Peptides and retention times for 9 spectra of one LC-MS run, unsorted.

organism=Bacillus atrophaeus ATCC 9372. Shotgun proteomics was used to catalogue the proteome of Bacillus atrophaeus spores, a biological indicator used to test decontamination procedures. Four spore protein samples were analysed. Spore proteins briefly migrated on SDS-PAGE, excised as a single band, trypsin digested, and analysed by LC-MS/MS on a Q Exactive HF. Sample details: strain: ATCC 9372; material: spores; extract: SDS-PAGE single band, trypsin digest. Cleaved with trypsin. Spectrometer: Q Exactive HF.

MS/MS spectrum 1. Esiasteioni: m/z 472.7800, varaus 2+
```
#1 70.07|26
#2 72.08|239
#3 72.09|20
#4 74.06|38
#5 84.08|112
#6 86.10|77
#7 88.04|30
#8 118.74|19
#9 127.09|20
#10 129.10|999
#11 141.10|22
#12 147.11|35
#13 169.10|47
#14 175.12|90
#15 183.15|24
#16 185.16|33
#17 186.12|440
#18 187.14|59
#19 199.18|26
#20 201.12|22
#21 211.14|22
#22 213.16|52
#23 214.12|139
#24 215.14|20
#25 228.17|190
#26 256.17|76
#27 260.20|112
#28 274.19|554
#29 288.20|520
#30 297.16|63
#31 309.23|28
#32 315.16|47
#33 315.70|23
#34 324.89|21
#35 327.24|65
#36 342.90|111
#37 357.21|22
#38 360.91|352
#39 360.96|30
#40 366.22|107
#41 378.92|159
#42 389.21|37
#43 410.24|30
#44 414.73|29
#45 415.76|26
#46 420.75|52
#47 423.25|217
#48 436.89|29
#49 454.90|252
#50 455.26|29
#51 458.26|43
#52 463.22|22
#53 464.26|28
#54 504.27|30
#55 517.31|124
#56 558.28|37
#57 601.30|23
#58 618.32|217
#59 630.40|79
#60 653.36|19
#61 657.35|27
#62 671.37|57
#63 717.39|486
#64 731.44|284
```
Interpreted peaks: 175.12 (y1) | 274.19 (y2) | 389.21 (y3) | 517.31 (y4) | 630.40 (y5) | 315.70 (y5(2+)) | 731.44 (y6) | 366.22 (y6(2+)) | 415.76 (y7(2+)) | 214.12 (b2) | 315.16 (b3) | 671.37 (b6) | 297.16 (b3-H2O) | 410.24 (b4-H2O) | 653.36 (b6-H2O) | 186.12 (a2) | 464.26 (prec-NH3(2+)) | 357.21 (int(IKD)) | 458.26 (int(TIKD)) | 72.08 (imm V) | 74.06 (imm T) | 84.08 (imm K-NH3) | 86.10 (imm L/I) | 88.04 (imm D)
Leading candidate: NVTIKDVR
Est. probability: 99%
Looks chimeric with: VKVNTDLR, 2+, precursor 472.78. Ions: 228.17 (b2) | 288.20 (y2) | 327.24 (b3) | 504.27 (y4) | 618.32 (y5) | 657.35 (b6) | 717.39 (y6)
RT: 28.5 min

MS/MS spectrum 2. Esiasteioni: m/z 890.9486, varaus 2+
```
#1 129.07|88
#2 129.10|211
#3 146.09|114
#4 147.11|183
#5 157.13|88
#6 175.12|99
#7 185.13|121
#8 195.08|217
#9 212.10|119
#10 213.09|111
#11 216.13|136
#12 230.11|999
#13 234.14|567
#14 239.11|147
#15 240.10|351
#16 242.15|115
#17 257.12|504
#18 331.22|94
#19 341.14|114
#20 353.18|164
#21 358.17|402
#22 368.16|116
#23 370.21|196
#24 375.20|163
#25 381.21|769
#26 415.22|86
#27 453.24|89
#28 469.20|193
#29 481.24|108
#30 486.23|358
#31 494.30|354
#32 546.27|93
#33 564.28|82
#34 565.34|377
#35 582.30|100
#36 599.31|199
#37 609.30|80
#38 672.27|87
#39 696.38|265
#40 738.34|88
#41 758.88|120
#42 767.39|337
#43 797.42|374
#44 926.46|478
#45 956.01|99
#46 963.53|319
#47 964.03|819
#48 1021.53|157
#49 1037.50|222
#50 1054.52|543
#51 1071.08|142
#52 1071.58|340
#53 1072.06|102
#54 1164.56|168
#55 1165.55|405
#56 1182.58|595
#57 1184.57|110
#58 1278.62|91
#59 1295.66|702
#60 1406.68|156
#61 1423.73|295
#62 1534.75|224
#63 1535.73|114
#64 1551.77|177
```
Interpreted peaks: 147.11 (y1) | 234.14 (y2) | 381.21 (y3) | 494.30 (y4) | 565.34 (y5) | 696.38 (y6) | 797.42 (y7) | 926.46 (y8) | 1054.52 (y9) | 1182.58 (y10) | 1295.66 (y11) | 1423.73 (y12) | 1551.77 (y13) | 230.11 (b2) | 358.17 (b3) | 486.23 (b4) | 599.31 (b5) | 129.10 (y1-H2O) | 216.13 (y2-H2O) | 1037.50 (y9-NH3) | 1165.55 (y10-NH3) | 1406.68 (y12-NH3) | 1534.75 (y13-NH3) | 767.39 (y13-H2O(2+)) | 212.10 (b2-H2O) | 213.09 (b2-NH3) | 341.14 (b3-NH3) | 469.20 (b4-NH3) | 157.13 (int(AL-CO)) | 185.13 (int(AL)) | 242.15 (int(QL)) | 257.12 (int(QQ)) | 370.21 (int(QQL))
Leading candidate: TQQQLQQETMALFSK
Est. probability: 99%
RT: 101.3 min

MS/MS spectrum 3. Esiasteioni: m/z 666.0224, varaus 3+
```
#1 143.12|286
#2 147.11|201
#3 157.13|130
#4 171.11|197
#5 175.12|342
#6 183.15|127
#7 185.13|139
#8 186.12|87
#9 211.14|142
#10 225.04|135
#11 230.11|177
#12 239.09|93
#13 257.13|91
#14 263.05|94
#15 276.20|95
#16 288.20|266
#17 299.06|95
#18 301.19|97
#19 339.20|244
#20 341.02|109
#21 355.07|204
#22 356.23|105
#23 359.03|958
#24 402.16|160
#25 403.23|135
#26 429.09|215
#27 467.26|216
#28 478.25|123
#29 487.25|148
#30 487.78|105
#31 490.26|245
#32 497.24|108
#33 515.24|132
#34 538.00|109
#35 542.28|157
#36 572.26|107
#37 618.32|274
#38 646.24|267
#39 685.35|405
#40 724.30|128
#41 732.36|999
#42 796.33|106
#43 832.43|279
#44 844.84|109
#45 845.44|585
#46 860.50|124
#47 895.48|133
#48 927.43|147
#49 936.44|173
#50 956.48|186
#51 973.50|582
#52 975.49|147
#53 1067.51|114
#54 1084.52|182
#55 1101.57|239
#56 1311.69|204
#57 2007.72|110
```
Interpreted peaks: 175.12 (y1) | 403.23 (y3) | 490.26 (y4) | 618.32 (y5) | 732.36 (y6) | 845.44 (y7) | 973.50 (y8) | 1101.57 (y9) | 1311.69 (y11) | 171.11 (b2) | 572.26 (b6) | 685.35 (b7) | 895.48 (b9) | 956.48 (y8-NH3) | 478.25 (y8-H2O(2+)) | 1084.52 (y9-NH3) | 542.28 (y9-H2O(2+)) | 143.12 (a2) | 183.15 (int(IP-CO)) | 211.14 (int(IP)) | 230.11 (int(TQ)) | 339.20 (int(PLQ)) | 402.16 (int(TQGD))
Leading candidate: AVTQGDIPLQQINQSVER
Est. probability: 99%
RT: 87.5 min

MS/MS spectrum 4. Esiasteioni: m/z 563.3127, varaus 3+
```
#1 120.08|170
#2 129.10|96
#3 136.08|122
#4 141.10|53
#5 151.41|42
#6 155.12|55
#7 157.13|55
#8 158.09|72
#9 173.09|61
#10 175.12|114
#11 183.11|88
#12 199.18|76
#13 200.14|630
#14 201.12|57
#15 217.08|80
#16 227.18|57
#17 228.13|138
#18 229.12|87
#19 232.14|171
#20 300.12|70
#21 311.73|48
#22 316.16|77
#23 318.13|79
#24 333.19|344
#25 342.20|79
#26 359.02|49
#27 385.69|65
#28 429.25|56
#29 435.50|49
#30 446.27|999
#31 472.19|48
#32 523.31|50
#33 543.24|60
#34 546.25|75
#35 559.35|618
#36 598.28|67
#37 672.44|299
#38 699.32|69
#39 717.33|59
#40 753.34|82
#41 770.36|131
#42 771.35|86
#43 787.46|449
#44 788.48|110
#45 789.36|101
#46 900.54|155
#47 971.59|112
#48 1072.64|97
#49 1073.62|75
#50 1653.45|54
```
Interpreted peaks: 175.12 (y1) | 232.14 (y2) | 333.19 (y3) | 446.27 (y4) | 559.35 (y5) | 672.44 (y6) | 787.46 (y7) | 900.54 (y8) | 971.59 (y9) | 1072.64 (y10) | 228.13 (b2) | 717.33 (b7) | 158.09 (y1-NH3) | 316.16 (y3-NH3) | 429.25 (y4-NH3) | 598.28 (b6-H2O) | 699.32 (b7-H2O) | 770.36 (b8-H2O) | 771.35 (b8-NH3) | 200.14 (a2) | 173.09 (int(TA)) | 199.18 (int(LI-CO)) | 201.12 (int(LD-CO)) | 217.08 (int(TD)) | 227.18 (int(LI)) | 229.12 (int(LD)) | 300.12 (int(TDT-H2O)) | 318.13 (int(TDT)) | 342.20 (int(LDL))
Leading candidate: NITDTATALDLILTGR
Est. probability: 99%
RT: 120.0 min

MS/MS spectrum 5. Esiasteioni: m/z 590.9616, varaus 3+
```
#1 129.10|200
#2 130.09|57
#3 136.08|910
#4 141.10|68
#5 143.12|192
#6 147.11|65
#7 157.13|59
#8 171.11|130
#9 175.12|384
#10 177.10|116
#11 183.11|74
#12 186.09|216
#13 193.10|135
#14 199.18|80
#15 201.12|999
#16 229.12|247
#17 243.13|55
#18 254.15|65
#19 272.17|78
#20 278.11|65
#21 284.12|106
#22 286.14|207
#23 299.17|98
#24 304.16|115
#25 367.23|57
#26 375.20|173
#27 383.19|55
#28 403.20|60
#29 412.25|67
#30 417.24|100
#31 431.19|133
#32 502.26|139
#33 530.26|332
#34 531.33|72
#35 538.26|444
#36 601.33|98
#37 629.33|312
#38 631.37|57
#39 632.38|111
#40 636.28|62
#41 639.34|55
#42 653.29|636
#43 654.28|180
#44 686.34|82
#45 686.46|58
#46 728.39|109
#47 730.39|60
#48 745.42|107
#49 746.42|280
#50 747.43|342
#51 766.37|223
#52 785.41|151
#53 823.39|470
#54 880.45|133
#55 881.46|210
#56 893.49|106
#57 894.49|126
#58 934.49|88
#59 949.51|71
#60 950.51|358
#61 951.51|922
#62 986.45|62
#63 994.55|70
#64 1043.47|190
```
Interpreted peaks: 175.12 (y1) | 304.16 (y2) | 375.20 (y3) | 538.26 (y4) | 653.29 (y5) | 766.37 (y6) | 823.39 (y7) | 986.45 (y8) | 1043.47 (y9) | 383.19 (b4) | 530.26 (b5) | 629.33 (b6) | 728.39 (b7) | 785.41 (b8) | 403.20 (y7-H2O(2+)) | 502.26 (a5) | 601.33 (a6) | 278.11 (int(GYG)) | 284.12 (int(PDA)) | 286.14 (int(GLD)) | 431.19 (int(PDAF)) | 136.08 (imm Y)
Leading candidate: VPDAFVVGYGLDYAER
Est. probability: 99%
RT: 110.4 min

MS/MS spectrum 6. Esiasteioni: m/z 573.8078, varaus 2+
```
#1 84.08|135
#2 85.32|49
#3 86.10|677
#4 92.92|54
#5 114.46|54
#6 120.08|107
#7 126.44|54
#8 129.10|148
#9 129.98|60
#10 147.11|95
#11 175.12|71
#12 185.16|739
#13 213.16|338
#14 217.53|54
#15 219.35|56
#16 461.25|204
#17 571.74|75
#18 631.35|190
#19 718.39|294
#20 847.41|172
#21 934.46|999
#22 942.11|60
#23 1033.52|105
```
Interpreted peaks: 175.12 (y1) | 461.25 (y5) | 631.35 (y7) | 718.39 (y8) | 934.46 (y10) | 1033.52 (y11) | 213.16 (b2) | 185.16 (a2) | 86.10 (imm L/I)
Leading candidate: IVSESGIGAGTR
Est. probability: 99%
RT: 40.6 min

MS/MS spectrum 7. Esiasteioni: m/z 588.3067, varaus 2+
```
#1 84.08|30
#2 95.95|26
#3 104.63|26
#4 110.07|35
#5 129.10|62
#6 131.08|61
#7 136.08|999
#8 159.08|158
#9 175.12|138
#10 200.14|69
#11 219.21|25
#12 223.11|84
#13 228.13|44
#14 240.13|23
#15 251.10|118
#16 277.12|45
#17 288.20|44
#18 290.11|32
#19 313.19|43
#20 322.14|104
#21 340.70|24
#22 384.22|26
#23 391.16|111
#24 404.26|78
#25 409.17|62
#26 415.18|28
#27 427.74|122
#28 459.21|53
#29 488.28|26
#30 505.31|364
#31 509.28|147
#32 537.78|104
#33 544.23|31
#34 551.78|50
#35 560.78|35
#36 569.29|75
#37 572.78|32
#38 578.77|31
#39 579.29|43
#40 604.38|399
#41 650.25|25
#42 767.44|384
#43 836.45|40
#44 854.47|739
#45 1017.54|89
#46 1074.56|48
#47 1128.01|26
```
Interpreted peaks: 175.12 (y1) | 404.26 (y3) | 505.31 (y4) | 604.38 (y5) | 767.44 (y6) | 384.22 (y6(2+)) | 854.47 (y7) | 427.74 (y7(2+)) | 1017.54 (y8) | 1074.56 (y9) | 537.78 (y9(2+)) | 159.08 (b2) | 322.14 (b3) | 409.17 (b4) | 488.28 (y4-NH3) | 391.16 (b4-H2O) | 131.08 (a2) | 223.11 (int(YS-CO)) | 251.10 (int(YS)) | 84.08 (imm K-NH3) | 136.08 (imm Y)
Leading candidate: TGYSYVTTKR
Est. probability: 99%
RT: 29.1 min

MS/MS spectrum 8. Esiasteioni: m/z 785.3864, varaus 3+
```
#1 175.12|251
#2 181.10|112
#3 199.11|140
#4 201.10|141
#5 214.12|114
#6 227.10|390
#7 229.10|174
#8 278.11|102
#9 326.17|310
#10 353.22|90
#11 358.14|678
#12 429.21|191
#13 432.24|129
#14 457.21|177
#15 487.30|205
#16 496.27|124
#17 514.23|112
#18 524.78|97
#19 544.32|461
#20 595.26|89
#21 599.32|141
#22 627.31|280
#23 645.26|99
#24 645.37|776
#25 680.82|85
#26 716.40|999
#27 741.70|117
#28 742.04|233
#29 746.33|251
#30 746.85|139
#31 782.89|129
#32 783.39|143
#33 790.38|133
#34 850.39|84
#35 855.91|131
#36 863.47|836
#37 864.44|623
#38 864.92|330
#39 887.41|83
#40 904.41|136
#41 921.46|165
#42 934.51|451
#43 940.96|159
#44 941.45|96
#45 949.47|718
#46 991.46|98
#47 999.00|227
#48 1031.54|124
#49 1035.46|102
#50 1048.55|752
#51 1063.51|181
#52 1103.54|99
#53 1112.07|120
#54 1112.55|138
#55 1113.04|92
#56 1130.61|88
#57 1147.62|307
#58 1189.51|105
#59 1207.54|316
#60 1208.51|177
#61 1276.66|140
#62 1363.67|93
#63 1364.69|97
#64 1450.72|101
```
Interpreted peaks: 175.12 (y1) | 487.30 (y4) | 544.32 (y5) | 645.37 (y6) | 716.40 (y7) | 863.47 (y8) | 432.24 (y8(2+)) | 934.51 (y9) | 1048.55 (y10) | 524.78 (y10(2+)) | 1147.62 (y11) | 1276.66 (y12) | 1450.72 (y14) | 782.89 (y15(2+)) | 864.44 (y16(2+)) | 949.47 (y18(2+)) | 999.00 (y19(2+)) | 1112.07 (y21(2+)) | 741.70 (y21(3+)) | 229.10 (b2) | 358.14 (b3) | 457.21 (b4) | 514.23 (b5) | 627.31 (b6) | 790.38 (b7) | 904.41 (b8) | 991.46 (b9) | 1207.54 (b11) | 1031.54 (y10-NH3) | 1130.61 (y11-NH3) | 855.91 (y16-NH3(2+)) | 940.96 (y18-NH3(2+)) | 1103.54 (y21-NH3(2+)) | 887.41 (b8-NH3) | 1189.51 (b11-H2O) | 201.10 (a2) | 429.21 (a4) | 199.11 (int(PE-CO)) | 214.12 (int(VN)) | 227.10 (int(PE)) | 278.11 (int(YN)) | 326.17 (int(PEV)) | 496.27 (int(PEVGI)) | 742.04 (y21(3+) M+1) | 783.39 (y15(2+) M+1)
Leading candidate: MPEVGIYNSSEVNAFATGPSKR
Est. probability: 99%
RT: 89.5 min

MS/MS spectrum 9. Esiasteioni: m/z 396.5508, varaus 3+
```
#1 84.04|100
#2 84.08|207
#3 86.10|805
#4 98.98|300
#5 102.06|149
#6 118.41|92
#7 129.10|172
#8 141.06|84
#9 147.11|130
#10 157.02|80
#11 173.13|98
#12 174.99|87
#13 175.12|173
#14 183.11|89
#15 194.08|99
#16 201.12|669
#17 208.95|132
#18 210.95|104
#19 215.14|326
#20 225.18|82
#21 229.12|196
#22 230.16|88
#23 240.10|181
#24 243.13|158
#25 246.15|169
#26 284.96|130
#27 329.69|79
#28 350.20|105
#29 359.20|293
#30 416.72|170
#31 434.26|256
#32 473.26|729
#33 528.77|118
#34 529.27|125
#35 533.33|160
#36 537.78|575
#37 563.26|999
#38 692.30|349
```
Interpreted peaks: 175.12 (y1) | 230.16 (y3(2+)) | 359.20 (y5(2+)) | 416.72 (y6(2+)) | 473.26 (y7(2+)) | 537.78 (y8(2+)) | 243.13 (b2) | 350.20 (y5-H2O(2+)) | 528.77 (y8-H2O(2+)) | 215.14 (a2) | 201.12 (int(LD-CO)) | 229.12 (int(LD)) | 84.04 (imm E-H2O) | 84.08 (imm K-NH3) | 86.10 (imm L/I) | 102.06 (imm E) | 529.27 (y8-H2O(2+) M+1)
Leading candidate: LELDEEKRR
Est. probability: 99%
RT: 22.1 min